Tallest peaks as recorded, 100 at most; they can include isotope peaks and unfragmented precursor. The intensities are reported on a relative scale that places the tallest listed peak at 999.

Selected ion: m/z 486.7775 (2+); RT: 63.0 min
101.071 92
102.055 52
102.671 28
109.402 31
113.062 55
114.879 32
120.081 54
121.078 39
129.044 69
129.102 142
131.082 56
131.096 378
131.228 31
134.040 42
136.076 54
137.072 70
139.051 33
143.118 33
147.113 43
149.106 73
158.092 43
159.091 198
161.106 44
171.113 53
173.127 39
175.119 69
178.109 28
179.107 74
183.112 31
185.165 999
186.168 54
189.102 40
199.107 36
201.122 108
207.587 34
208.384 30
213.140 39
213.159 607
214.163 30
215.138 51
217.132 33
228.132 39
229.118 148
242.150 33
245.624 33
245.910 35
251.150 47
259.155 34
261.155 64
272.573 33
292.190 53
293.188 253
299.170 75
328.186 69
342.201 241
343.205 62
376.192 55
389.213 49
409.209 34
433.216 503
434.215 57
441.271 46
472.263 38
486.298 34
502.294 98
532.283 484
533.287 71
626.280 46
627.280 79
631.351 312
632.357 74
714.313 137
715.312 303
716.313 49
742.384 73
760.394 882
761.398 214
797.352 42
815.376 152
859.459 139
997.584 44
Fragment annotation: y1+ +R at 175.119, y4+ +GSG at 376.192, y5+ +G at 433.216, y6+ +V at 532.283, y7+ +V at 631.351, y8+ +E at 760.394, y9+ +V at 859.459, b2+ +IV at 213.159, b3+ +E at 342.201, b4+ +V at 441.271, y1-NH3+ at 158.092, y8-H2O+ at 742.384, a2+ at 185.165, internal-VE-CO at 201.122, internal-VE at 229.118, internal-VEV at 328.186, immonium E at 102.055, a2+ 13C at 186.168, b2+ 13C at 214.163, b3+ 13C at 343.205, y5+ 13C at 434.215, y6+ 13C at 533.287, y7+ 13C at 632.357, y8+ 13C at 761.398
Match: IVEVVGGSGR, high, 99%
Modified residues: none
Calculated mass: 971.5400 Da
Precursor error: +0.5 ppm
Explained intensity: 58%
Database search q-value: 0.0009
Protein: NAD(P)-binding domain-containing protein (LOC112292593, A0A7I4F661)
Species: Physcomitrium patens
Precursor neutral mass: 971.540 Da
Order not fixed by the main ion series: G7-G9

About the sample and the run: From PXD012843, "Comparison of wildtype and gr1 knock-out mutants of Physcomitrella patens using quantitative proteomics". Organism of origin: Physcomitrium patens. Conditions of this sample: material: protonema; treatment: high light; time: 1 h; mixed genotypes: wild type background (plastid roGFP2 sensor line) and gr1 knockout. The protease here was trypsin. Fragmentation by HCD; spectra measured on Q Exactive.